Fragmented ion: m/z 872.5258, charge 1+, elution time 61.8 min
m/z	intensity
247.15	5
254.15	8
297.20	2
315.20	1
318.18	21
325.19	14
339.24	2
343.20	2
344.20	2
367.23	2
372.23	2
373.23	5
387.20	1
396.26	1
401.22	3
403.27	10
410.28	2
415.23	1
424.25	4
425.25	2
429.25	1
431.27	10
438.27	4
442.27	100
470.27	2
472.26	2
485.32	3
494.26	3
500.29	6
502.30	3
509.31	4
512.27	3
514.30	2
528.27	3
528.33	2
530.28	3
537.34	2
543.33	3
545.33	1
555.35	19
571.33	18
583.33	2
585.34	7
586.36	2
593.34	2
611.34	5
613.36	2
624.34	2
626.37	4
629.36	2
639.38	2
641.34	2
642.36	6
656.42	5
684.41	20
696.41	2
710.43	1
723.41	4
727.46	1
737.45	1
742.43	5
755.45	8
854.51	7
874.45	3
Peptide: FVALPGVAV
ID confidence: firm, 99%
Modifications: none; Chemical formula: C43H69N9O10; Precursor error: +2.0 ppm; Intensity explained: 63%; Bonds covered: 7 of 8; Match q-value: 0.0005; Organism: Homo sapiens; Order taken from the database: F1-V2
Peaks accounted for: 442.27 y5; 555.35 y6 +L; 247.15 b2 +FV; 318.18 b3 +A; 431.27 b4 +L; 528.33 b5 +P; 585.34 b6 +G; 684.41 b7 +V; 755.45 b8 +A; 737.45 b8-18; 403.27 a4; 656.42 a7; 727.46 a8; 854.51 precursor-18; 254.15 internal PGV; 325.19 internal PGVA; 367.23 internal LPGV

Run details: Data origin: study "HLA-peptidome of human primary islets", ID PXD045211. Taxon: Homo sapiens. Experimental condition: material: pancreatic islets; clinical group: non-diabetic donor; treatment: none (untreated); extract: HLA class I-bound peptides (W6/32 immunoprecipitation). The samples were not digested with a protease. Analysis was carried out on timsTOF SCP.